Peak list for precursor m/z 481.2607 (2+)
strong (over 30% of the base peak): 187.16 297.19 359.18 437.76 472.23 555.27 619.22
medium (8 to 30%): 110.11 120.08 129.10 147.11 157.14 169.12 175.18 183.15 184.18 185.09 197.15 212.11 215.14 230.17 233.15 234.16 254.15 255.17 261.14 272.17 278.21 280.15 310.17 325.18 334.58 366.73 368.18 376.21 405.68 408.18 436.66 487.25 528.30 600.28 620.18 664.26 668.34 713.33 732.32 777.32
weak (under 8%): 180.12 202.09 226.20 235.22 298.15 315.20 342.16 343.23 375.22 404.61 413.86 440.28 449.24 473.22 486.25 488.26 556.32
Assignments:
175.18,y1 +R
272.17,y2 +P
359.18,y3 +S
619.22,y5 +M[+15.9949]I
310.17,y5(2+)
732.32,y6 +I
366.73,y6(2+)
129.10,b2 +AG
230.17,b3 +T
157.14,y1-18
254.15,y2-18
255.17,y2-17
342.16,y3-17
212.11,b3-18
325.18,b4-18
202.09,a3
315.20,a4
620.18,y5+i
Interpretation: AGTIM[+15.9949]ISPR
Assignment confidence: high, 99%
Modified residues: oxidation on M5
Molecular formula: C40H72N12O13S
Precursor error: +0.6 ppm
Species: Salmonella phage
Order not fixed by the main ion series: A1-G2, M5-I6

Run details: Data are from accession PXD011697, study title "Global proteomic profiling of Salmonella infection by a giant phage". Taxon: Salmonella phage SPN3US. The sample: material: cells; medium: M9CA medium with glucose. The enzyme used for digestion was trypsin. Mass spectrometer: Orbitrap Fusion Lumos. The fragment scans are low resolution (about ±0.5 m/z).